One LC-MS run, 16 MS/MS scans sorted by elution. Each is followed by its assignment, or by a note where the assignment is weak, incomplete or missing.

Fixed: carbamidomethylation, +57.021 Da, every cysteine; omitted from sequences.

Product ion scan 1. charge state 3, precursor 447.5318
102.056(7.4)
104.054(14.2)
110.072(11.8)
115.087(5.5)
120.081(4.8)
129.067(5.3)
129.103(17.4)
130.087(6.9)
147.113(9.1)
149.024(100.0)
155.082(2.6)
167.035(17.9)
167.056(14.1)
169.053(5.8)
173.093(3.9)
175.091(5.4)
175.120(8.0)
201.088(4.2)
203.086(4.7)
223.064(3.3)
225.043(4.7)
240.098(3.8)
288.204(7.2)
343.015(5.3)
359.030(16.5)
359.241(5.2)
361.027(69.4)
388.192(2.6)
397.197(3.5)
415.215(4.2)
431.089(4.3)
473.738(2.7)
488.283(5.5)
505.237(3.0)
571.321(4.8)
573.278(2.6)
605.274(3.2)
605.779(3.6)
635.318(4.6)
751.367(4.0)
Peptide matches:
1. MAETDVDRM[Oxidation]EK, probability 90%
Monoisotopic mass: 1339.5748 Da
Mass error: -0.9 ppm
Bond coverage: 5 of 10
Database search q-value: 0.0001
Organism: Sparus aurata
Precursor neutral mass: 1339.574 Da
Labelled peaks: 147.113 [y1], 397.197 [y6^2+], 505.237 [y8^2+], 605.274 [y10^2+], 203.086 [b2], 129.103 [y1-H2O], 130.087 [y1-NH3], 388.192 [y6-H2O^2+], 573.278 [y10-CH4SO^2+], 175.091 [a2], 102.056 [E immonium], 104.054 [M immonium], 605.779 [y10^2+ M+1]

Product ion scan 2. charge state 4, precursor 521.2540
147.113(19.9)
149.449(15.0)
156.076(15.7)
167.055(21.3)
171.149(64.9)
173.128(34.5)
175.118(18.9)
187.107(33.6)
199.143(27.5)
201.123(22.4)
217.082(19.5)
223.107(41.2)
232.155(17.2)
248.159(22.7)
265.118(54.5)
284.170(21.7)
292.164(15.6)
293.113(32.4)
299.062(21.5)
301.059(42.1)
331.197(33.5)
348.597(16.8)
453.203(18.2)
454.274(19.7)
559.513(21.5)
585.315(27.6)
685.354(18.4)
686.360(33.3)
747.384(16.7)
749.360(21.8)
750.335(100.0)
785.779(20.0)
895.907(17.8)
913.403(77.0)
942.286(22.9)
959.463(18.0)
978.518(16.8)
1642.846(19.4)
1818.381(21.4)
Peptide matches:
1. VVSDHLQENTGDTTMVAHK, probability 90%
Monoisotopic mass: 2080.9848 Da
Mass error: +1.0 ppm
Bond coverage: 7 of 18
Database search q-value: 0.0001
Organism: Sparus aurata
Precursor neutral mass: 2080.987 Da
Labelled peaks: 147.113 [y1], 284.170 [y2], 454.274 [y4], 585.315 [y5], 686.360 [y6], 959.463 [y9], 199.143 [b2], 171.149 [a2]

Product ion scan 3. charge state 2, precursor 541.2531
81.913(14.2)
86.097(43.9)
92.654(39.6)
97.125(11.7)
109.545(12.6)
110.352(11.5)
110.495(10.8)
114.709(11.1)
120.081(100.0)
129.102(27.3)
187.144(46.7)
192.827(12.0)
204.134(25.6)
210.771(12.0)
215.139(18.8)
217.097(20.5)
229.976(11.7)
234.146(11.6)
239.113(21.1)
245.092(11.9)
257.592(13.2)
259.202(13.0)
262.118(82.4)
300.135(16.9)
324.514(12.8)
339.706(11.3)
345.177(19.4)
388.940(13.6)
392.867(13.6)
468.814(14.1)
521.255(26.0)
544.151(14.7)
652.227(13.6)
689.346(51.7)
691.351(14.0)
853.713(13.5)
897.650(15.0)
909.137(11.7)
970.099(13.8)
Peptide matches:
1. FNMPASAESK, probability 90%
Monoisotopic mass: 1080.4910 Da
Mass error: +0.6 ppm
Bond coverage: 4 of 9
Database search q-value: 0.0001
Organism: Sparus aurata
Precursor neutral mass: 1080.492 Da
Labelled peaks: 234.146 [y2], 521.255 [y5], 689.346 [y7], 345.177 [y7^2+], 262.118 [b2], 129.102 [y1-H2O], 245.092 [b2-NH3], 300.135 [internal MPA], 120.081 [F immonium]

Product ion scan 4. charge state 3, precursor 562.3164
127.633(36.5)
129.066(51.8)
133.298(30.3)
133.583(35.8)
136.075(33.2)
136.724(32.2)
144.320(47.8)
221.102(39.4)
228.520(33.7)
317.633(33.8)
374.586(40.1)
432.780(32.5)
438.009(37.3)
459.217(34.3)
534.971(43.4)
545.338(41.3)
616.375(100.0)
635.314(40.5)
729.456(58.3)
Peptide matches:
1. QIQTQTQQLAELRK, probability 60%
Precursor neutral mass: 1683.927 Da
Labelled peaks: 545.338 [y4], 616.375 [y5], 729.456 [y6], 459.217 [internal QTQT]

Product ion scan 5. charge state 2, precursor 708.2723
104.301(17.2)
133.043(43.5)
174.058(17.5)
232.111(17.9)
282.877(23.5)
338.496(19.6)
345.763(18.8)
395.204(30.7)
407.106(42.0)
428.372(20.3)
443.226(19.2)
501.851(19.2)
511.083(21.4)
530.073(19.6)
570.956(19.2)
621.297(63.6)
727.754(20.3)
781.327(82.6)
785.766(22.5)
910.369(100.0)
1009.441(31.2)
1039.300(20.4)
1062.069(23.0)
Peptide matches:
1. MDCVECPEGYR, probability 99%
Monoisotopic mass: 1414.5316 Da
Mass error: -1.1 ppm
Bond coverage: 5 of 10
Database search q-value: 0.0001
Organism: Sparus aurata
Precursor neutral mass: 1414.530 Da
Labelled peaks: 395.204 [y3], 621.297 [y5], 781.327 [y6], 910.369 [y7], 1009.441 [y8], 407.106 [b3], 133.043 [C(cam) immonium]

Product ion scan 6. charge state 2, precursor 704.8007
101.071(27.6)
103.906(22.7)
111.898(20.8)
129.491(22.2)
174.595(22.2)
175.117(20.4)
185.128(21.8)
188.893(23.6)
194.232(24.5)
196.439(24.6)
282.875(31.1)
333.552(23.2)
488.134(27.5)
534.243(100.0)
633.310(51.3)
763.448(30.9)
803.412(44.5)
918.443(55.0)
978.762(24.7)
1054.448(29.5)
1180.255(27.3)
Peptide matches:
1. DCNTDGLVGAACR, probability 90%
Monoisotopic mass: 1407.5871 Da
Mass error: -0.2 ppm
Bond coverage: 5 of 12
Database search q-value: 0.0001
Organism: Sparus aurata
Precursor neutral mass: 1407.587 Da
Labelled peaks: 175.117 [y1], 534.243 [y5], 633.310 [y6], 803.412 [y8], 918.443 [y9]

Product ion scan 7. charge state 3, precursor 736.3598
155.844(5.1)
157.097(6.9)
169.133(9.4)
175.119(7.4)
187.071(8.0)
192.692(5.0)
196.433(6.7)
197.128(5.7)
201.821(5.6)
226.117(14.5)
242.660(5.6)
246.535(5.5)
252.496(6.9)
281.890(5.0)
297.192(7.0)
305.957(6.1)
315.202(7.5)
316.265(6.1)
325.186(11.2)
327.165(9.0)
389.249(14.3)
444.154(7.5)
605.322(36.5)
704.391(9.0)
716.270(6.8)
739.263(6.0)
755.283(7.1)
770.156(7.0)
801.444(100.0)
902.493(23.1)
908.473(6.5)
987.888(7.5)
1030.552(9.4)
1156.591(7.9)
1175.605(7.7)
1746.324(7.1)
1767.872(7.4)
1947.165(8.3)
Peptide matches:
1. VGSVTCEATQGSQTPVSETLR, probability 90%
Monoisotopic mass: 2206.0536 Da
Mass error: +1.8 ppm
Bond coverage: 8 of 20
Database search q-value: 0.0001
Precursor neutral mass: 2206.058 Da
Labelled peaks: 175.119 [y1], 389.249 [y3], 605.322 [y5], 704.391 [y6], 801.444 [y7], 902.493 [y8], 1030.552 [y9], 157.097 [b2], 1156.591 [y11-H2O], 226.117 [b3-H2O], 325.186 [b4-H2O], 169.133 [internal PV-CO], 197.128 [internal PV], 327.165 [internal QTP]

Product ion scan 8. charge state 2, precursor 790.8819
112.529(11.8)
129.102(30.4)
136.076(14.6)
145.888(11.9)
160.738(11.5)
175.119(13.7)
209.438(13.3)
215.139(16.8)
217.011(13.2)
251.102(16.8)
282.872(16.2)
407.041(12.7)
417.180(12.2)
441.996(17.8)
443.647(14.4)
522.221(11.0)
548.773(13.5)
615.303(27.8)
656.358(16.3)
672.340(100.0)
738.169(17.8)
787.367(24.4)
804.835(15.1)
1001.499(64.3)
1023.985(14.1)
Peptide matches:
1. YSSEITLDPNTANR, probability 90%
Monoisotopic mass: 1579.7478 Da
Mass error: +0.9 ppm
Bond coverage: 5 of 13
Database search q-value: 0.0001
Organism: Sparus aurata
Precursor neutral mass: 1579.749 Da
Labelled peaks: 175.119 [y1], 672.340 [y6], 787.367 [y7], 1001.499 [y9], 251.102 [b2], 215.139 [internal IT], 136.076 [Y immonium]

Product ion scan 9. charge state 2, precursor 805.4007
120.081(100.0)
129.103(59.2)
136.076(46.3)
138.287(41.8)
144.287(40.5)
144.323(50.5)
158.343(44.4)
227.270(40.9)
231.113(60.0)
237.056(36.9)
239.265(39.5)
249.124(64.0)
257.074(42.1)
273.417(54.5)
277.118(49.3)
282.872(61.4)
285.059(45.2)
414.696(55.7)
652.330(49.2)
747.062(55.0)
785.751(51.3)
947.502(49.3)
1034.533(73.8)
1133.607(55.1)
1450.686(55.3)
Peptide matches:
1. EFEAVSSGTEVDLVK, probability 90%
Monoisotopic mass: 1608.7883 Da
Mass error: -0.9 ppm
Bond coverage: 4 of 14
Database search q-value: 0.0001
Organism: Sparus aurata
Precursor neutral mass: 1608.787 Da
Labelled peaks: 947.502 [y9], 1034.533 [y10], 1133.607 [y11], 277.118 [b2], 129.103 [y1-H2O], 249.124 [a2], 120.081 [F immonium]

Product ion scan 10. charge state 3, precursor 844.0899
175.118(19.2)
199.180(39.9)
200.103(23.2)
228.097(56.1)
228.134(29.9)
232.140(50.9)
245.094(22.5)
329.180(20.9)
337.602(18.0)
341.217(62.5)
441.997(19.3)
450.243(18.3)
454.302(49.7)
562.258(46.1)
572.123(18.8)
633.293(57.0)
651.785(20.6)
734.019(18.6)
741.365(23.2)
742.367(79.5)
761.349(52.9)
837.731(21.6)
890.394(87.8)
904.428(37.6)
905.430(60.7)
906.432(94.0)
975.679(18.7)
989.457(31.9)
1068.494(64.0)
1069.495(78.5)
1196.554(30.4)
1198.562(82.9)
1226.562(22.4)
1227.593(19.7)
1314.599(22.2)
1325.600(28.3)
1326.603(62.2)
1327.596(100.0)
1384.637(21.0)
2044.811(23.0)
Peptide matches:
1. LLNLLSQAQTASGPM[Oxidation]VEQASQDGR, probability 90%
Monoisotopic mass: 2529.2493 Da
Mass error: -0.6 ppm
Bond coverage: 9 of 23
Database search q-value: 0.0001
Organism: Sparus aurata
Precursor neutral mass: 2529.248 Da
Labelled peaks: 175.118 [y1], 232.140 [y2], 562.258 [y5], 633.293 [y6], 761.349 [y7], 890.394 [y8], 989.457 [y9], 341.217 [b3], 454.302 [b4], 1384.637 [y14-CH4SO], 199.180 [a2], 329.180 [internal LSQ]

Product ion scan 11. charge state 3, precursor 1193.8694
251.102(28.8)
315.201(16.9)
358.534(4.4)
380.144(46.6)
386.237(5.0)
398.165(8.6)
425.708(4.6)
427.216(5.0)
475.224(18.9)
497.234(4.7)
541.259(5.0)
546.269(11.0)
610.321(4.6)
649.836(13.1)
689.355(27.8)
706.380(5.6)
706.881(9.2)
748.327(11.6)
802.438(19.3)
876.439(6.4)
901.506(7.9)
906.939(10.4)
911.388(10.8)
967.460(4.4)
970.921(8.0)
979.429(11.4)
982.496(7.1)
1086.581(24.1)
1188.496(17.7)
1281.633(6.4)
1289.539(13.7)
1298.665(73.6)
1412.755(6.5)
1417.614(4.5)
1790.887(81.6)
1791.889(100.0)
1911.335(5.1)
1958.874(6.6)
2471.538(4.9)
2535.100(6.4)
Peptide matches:
1. NSVQGAQTTIYCAVEPSLENQTGGYYSDCAPAK, probability 90%
Monoisotopic mass: 3578.5930 Da
Mass error: -1.8 ppm
Bond coverage: 8 of 32
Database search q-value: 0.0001
Organism: Sparus aurata
Precursor neutral mass: 3578.586 Da
Labelled peaks: 315.201 [y3], 386.237 [y4], 546.269 [y5], 748.327 [y7], 911.388 [y8], 1188.496 [y11], 1289.539 [y12], 979.429 [y18^2+], 970.921 [y18-NH3^2+], 982.496 [b10-H2O]

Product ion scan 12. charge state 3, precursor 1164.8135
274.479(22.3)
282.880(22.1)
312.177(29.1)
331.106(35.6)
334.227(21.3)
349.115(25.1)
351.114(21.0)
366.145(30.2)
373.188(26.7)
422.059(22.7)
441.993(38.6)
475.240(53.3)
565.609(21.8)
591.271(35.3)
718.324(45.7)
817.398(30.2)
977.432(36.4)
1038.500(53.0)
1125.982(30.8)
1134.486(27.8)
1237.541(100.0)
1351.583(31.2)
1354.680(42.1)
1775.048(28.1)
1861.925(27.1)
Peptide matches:
1. CSTCSCVLEGAPFITDDNNNPYCVQDYHR, probability 90%
Monoisotopic mass: 3491.4275 Da
Mass error: -2.5 ppm
Bond coverage: 9 of 28
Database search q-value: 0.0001
Organism: Sparus aurata
Precursor neutral mass: 3491.419 Da
Labelled peaks: 312.177 [y2], 475.240 [y3], 718.324 [y5], 817.398 [y6], 977.432 [y7], 1237.541 [y9], 1351.583 [y10], 1134.486 [y18^2+], 349.115 [b3], 1125.982 [y18-NH3^2+], 331.106 [b3-H2O], 373.188 [internal CVL]

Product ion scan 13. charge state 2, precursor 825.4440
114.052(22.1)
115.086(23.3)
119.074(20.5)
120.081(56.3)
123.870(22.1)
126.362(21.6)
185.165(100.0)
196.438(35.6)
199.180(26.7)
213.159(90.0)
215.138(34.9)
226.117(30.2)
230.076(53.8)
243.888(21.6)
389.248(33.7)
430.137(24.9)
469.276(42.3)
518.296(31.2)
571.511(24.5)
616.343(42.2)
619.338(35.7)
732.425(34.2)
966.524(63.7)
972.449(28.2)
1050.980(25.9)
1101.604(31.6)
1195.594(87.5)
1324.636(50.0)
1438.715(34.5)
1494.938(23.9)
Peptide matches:
1. VLLENDSFLTELTR, probability 99%
Monoisotopic mass: 1648.8672 Da
Mass error: +3.8 ppm
Bond coverage: 8 of 13
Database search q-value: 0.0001
Organism: Sparus aurata
Precursor neutral mass: 1648.873 Da
Labelled peaks: 389.248 [y3], 518.296 [y4], 619.338 [y5], 732.425 [y6], 966.524 [y8], 1195.594 [y10], 1324.636 [y11], 213.159 [b2], 185.165 [a2], 215.138 [internal LT], 230.076 [internal ND], 120.081 [F immonium]

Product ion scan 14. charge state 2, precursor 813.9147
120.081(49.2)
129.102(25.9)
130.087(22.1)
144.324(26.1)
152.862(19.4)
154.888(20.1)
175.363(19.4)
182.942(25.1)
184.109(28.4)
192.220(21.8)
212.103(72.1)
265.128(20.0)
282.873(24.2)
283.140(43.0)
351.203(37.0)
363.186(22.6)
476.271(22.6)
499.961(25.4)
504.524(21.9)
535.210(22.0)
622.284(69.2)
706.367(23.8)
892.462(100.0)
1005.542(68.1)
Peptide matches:
1. [Gln->pyro-Glu]-QDLPNALSVTELTDK, probability 90%
Monoisotopic mass: 1625.8148 Da
Mass error: +0.0 ppm
Bond coverage: 5 of 14
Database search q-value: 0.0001
Organism: Sparus aurata
Precursor neutral mass: 1625.815 Da
Labelled peaks: 363.186 [y3], 476.271 [y4], 706.367 [y6], 892.462 [y8], 1005.542 [y9], 622.284 [b6], 129.102 [y1-H2O], 130.087 [y1-NH3], 283.140 [internal PNA]

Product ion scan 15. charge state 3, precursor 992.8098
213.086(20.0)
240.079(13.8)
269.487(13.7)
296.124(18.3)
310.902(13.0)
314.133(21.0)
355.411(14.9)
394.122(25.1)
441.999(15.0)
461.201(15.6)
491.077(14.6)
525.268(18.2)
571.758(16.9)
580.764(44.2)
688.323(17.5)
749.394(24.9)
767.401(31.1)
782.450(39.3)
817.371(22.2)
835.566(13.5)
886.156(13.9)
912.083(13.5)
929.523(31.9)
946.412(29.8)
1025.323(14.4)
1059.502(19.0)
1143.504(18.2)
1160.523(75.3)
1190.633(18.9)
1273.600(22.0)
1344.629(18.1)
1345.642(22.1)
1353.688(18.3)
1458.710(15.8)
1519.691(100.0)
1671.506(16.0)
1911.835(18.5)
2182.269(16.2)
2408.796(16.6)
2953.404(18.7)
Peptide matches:
1. QTHVTSLYDDIALPDTFLEEYYSQK, probability 90%
Monoisotopic mass: 2975.4076 Da
Mass error: -0.0 ppm
Bond coverage: 10 of 24
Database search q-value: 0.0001
Organism: Sparus aurata
Precursor neutral mass: 2975.408 Da
Labelled peaks: 525.268 [y4], 688.323 [y5], 817.371 [y6], 946.412 [y7], 1059.502 [y8], 1519.691 [y12], 767.401 [b7], 1160.523 [b10], 580.764 [b10^2+], 1273.600 [b11], 1344.629 [b12], 213.086 [b2-NH3], 749.394 [b7-H2O], 571.758 [b10-H2O^2+], 296.124 [internal PDT-H2O], 314.133 [internal PDT], 394.122 [internal YDD], 461.201 [internal PDTF], 1345.642 [b12 M+1]
Probably mixed in: ATETDIYNFFSPLNPVR (2+, m/z 992.49): 782.450 [y7], 929.523 [y8], 1190.633 [y10], 1353.688 [y11]

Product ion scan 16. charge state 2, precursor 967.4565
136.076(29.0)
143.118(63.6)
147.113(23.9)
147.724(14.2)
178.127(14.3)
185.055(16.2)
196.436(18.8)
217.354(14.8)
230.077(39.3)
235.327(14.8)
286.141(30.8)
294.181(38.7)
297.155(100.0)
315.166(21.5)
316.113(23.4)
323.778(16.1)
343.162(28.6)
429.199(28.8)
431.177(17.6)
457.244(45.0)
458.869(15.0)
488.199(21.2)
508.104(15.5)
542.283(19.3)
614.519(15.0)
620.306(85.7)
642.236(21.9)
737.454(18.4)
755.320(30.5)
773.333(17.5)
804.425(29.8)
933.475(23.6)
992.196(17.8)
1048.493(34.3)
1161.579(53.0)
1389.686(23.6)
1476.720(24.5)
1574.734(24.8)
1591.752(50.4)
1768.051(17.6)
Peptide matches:
1. GDGIDSDIIDEAIYYFK, probability 99%
Monoisotopic mass: 1932.8993 Da
Mass error: -0.4 ppm
Bond coverage: 12 of 16
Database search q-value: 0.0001
Organism: Sparus aurata
Precursor neutral mass: 1932.898 Da
Labelled peaks: 147.113 [y1], 294.181 [y2], 457.244 [y3], 620.306 [y4], 804.425 [y6], 933.475 [y7], 1048.493 [y8], 1161.579 [y9], 1389.686 [y11], 1476.720 [y12], 1591.752 [y13], 230.077 [b3], 343.162 [b4], 773.333 [b8], 1574.734 [y13-NH3], 642.236 [b7-H2O], 755.320 [b8-H2O], 315.166 [a4], 286.141 [internal DGI], 316.113 [internal DEA], 429.199 [internal IDEA], 431.177 [internal IDSD], 136.076 [Y immonium]

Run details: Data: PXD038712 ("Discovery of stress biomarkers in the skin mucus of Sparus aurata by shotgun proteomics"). Origin (species): Sparus aurata. The sample: material: skin mucus; treatment: hypoxia. Enzymatic digestion was performed using trypsin. Recorded on Q Exactive.